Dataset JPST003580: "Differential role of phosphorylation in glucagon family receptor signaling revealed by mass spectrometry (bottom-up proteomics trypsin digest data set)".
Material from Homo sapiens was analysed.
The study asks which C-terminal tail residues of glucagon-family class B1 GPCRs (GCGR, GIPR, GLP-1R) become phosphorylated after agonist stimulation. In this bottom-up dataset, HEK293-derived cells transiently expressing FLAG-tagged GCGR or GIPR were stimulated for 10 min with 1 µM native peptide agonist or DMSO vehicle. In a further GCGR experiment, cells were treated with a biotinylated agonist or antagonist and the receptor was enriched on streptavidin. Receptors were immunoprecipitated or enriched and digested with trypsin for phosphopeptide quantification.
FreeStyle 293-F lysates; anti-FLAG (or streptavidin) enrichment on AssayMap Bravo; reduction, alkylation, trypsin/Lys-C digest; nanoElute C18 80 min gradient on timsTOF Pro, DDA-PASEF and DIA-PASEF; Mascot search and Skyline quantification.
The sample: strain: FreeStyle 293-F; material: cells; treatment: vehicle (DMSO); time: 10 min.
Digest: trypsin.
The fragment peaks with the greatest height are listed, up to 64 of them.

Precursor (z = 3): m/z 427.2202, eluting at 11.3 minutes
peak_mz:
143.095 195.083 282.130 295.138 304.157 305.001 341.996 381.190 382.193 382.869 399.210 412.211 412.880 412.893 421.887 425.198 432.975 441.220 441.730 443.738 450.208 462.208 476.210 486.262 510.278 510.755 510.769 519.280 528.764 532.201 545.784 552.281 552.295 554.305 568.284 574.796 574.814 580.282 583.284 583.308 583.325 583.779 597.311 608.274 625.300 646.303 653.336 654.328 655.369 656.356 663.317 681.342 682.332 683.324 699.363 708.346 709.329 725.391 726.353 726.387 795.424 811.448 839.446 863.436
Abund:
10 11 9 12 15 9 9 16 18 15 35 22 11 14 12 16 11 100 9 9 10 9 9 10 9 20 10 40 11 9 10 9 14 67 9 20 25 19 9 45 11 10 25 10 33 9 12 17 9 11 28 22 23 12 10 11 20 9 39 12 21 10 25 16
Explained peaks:
441.22,y3
554.31,y4
519.28,y8 2+
583.31,y9 2+
399.21,b3
625.30,b5
726.35,b6
863.44,y7-H2O
510.28,y8-H2O 2+
510.77,y8-NH3 2+
574.80,y9-NH3 2+
608.27,b5-NH3
708.35,b6-H2O
709.33,b6-NH3
597.31,a5
Candidate: (cam)-GQRPETLHER
Assignment confidence: 80%
Next best: something else [20%]
Measured neutral mass: 1278.639 Da